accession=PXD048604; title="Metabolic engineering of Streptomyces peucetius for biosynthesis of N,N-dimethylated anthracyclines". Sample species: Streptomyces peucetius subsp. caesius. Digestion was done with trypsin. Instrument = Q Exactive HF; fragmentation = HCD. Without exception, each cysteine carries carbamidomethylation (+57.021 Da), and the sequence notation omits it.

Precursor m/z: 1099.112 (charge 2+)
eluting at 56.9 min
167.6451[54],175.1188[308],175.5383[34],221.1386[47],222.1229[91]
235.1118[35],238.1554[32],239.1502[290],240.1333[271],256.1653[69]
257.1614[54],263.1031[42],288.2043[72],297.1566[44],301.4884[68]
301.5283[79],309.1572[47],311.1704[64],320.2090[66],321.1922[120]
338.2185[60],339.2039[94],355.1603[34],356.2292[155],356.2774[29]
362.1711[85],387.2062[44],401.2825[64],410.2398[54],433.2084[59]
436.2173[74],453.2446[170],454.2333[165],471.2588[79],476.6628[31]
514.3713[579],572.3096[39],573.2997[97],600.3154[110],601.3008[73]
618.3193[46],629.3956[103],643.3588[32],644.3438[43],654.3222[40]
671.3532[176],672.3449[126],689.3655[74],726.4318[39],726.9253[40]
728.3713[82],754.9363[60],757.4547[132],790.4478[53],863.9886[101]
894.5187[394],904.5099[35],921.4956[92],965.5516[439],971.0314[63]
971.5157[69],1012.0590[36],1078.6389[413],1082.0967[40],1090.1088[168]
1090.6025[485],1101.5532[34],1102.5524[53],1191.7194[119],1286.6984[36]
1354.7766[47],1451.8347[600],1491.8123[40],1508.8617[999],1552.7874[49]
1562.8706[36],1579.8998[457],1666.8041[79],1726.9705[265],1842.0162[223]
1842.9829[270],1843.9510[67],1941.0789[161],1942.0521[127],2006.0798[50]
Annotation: 175.1188 y1 +R, 288.2043 y2 +I, 401.2825 y3 +L, 514.3713 y4 +L, 629.3956 y5 +D, 757.4547 y6 +Q, 894.5187 y7 +H, 965.5516 y8 +A, 1078.6389 y9 +L, 1191.7194 y10 +L, 1354.7766 y11 +Y, 1451.8347 y12 +P, 726.4318 y12++, 1508.8617 y13 +G, 754.9363 y13++, 1579.8998 y14 +A, 790.4478 y14++, 1726.9705 y15 +F, 863.9886 y15++, 1842.0162 y16 +D, 921.4956 y16++, 1941.0789 y17 +V, 971.0314 y17++, 257.1614 b2 +QK, 356.2292 b3 +V, 471.2588 b4 +D, 618.3193 b5 +F, 689.3655 b6 +A, 1012.0590 b18++, 1491.8123 y13-NH3, 1562.8706 y14-NH3, 239.1502 b2-H2O, 240.1333 b2-NH3, 338.2185 b3-H2O, 339.2039 b3-NH3, 453.2446 b4-H2O, 454.2333 b4-NH3, 600.3154 b5-H2O, 601.3008 b5-NH3, 671.3532 b6-H2O, 672.3449 b6-NH3, 728.3713 b7-H2O, 1101.5532 b10-H2O, 1102.5524 b10-NH3, 1286.6984 b12-NH3, 643.3588 b12-H2O++, 1666.8041 b15-NH3, 2006.0798 b18-NH3, 1090.1088 precursor-H2O++, 1090.6025 precursor-NH3++, 263.1031 internal DF, 362.1711 internal VDF, 433.2084 internal VDFA
ID: QKVDFAGPYLLAHQDLLIR (0.99)
Modifications: none
Molecular formula: C102H161N27O27
Explained intensity: 82%
Bonds covered: 17 of 18
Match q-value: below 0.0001
Order taken from the database: Q1-K2